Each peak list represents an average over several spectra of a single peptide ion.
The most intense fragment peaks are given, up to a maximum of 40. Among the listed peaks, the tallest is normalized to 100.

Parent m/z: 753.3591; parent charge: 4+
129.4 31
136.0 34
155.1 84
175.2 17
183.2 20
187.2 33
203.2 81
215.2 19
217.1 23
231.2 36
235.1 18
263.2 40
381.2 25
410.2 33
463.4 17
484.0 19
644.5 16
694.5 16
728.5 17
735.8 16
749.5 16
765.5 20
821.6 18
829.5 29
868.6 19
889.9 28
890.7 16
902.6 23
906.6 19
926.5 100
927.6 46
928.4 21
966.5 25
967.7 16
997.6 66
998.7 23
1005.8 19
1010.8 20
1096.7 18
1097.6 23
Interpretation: VMIGEYLGQHEEFPLAVMHAYVDSM[Oxidation]K
How sure: 0.90
Monoisotopic mass: 3009.4075 Da | Matched intensity: 35%
Fragment ions:
136.0 → imm(Y)
203.2 → a2
231.2 → b2
381.2 → y3
484.0 → y8²⁺
728.5 → b19³⁺
735.8 → y19³⁺
829.5 → y7
868.6 → y15-H2O²⁺
889.9 → y23³⁺
906.6 → b24³⁺
966.5 → y8
967.7 → y8 M+1
1010.8 → y17²⁺
1097.6 → y9

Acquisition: Sample species: Zea mays. The peptide ions were fragmented by HCD. Fragment tolerance: 0.5 m/z.